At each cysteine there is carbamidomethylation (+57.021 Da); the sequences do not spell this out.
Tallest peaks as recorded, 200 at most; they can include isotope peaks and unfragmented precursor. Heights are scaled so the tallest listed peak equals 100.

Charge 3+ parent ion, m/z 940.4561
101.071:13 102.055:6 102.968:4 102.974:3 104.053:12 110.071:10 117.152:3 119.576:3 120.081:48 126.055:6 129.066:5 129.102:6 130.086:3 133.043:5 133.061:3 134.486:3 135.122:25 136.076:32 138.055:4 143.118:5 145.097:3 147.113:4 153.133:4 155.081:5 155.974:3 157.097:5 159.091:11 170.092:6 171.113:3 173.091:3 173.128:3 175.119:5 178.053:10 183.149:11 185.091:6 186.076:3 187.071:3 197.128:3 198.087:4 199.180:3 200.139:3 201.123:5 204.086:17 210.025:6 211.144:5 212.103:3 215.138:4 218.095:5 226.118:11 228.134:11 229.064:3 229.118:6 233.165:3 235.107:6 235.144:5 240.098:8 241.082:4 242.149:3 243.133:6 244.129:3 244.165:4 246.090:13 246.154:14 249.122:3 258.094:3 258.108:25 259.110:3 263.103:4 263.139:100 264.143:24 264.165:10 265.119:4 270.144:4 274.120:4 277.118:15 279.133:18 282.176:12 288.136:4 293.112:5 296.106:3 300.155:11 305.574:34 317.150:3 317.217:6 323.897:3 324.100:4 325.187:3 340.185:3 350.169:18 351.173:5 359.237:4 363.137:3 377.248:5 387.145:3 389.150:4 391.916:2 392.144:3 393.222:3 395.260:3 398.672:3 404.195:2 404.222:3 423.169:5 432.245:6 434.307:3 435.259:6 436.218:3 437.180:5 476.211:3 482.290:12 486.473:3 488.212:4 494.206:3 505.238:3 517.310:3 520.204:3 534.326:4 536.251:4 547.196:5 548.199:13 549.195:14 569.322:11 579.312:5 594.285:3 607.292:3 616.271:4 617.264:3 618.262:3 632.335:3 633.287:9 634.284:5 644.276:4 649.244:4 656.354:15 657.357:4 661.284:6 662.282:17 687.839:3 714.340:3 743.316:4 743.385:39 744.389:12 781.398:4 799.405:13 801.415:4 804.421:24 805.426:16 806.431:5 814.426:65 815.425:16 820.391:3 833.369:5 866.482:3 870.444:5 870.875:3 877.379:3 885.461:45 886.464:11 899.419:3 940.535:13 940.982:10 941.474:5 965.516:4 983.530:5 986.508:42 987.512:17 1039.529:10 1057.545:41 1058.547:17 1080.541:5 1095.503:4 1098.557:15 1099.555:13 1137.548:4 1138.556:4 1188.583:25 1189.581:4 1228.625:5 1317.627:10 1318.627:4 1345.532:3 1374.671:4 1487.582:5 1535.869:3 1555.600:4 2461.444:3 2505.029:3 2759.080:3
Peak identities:
153.13 y1 +K(+6)
282.18 y2 +E
395.26 y3 +L
482.29 y4 +S
569.32 y5 +S
656.35 y6 +S
743.39 y7 +S
814.43 y8 +A
885.46 y9 +A
986.51 y10 +T
1057.55 y11 +A
1188.58 y12 +M
1317.63 y13 +E
264.17 b2 +EK(+6)
377.25 b3 +L
799.41 b6 +CYV
870.44 b7 +A
983.53 b8 +L
1098.56 b9 +D
1374.67 b11 +FE
687.84 b11^2
135.12 y1-18
1039.53 y11-18
714.34 y14-18^2
246.15 b2-18
359.24 b3-18
781.40 b6-18
965.52 b8-18
1080.54 b9-18
102.06 a1
143.12 int(VA-28)
145.10 int(AT-28)
155.08 int(AT-18)
171.11 int(VA)
173.09 int(AT)
173.13 int(SL-28)
201.12 int(SL)
215.14 int(LE-28)
226.12 int(ATA-18)
229.12 int(LD)
235.11 int(DF-28)
235.14 int(YV-28)
240.10 int(EQ-18)
243.13 int(LE)
244.13 int(ATA)
249.12 int(FE-28)
258.11 int(EQ)
259.11 int(FE-18)
263.10 int(DF)
263.14 int(YV)
274.12 int(LC)
277.12 int(FE)
296.11 int(CY-28)
300.16 int(ALD)
317.15 int(AASS)
324.10 int(CY)
387.15 int(EQE)
389.15 int(QEM)
392.14 int(DFE)
423.17 int(CYV)
437.18 int(LCY)
494.21 int(CYVA)
520.20 int(DFEQ)
536.25 int(LCYV)
101.07 imm Q
104.05 imm M
120.08 imm F
133.04 imm C(cam)
136.08 imm Y
264.14 int(YV)+i
657.36 y6+i
744.39 y7+i
815.43 y8+i
886.46 y9+i
987.51 y10+i
1058.55 y11+i
1099.56 b9+i
1189.58 y12+i
1318.63 y13+i
Likeliest peptide: EK(+6)LCYVALDFEQEMATAASSSSLEK(+6)
Confidence in the match: 99%
Formula: C108[13C]12H191N29O44S2; Bond coverage: 20 of 24; Neutral mass: 2818.346 Da

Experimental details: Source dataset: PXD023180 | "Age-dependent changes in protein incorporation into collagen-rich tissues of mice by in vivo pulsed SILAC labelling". Species sampled: Mus musculus. Experimental condition: treatment: pulsed SILAC heavy lysine diet. The peptides result from digestion with trypsin. MS/MS fragmentation: HCD.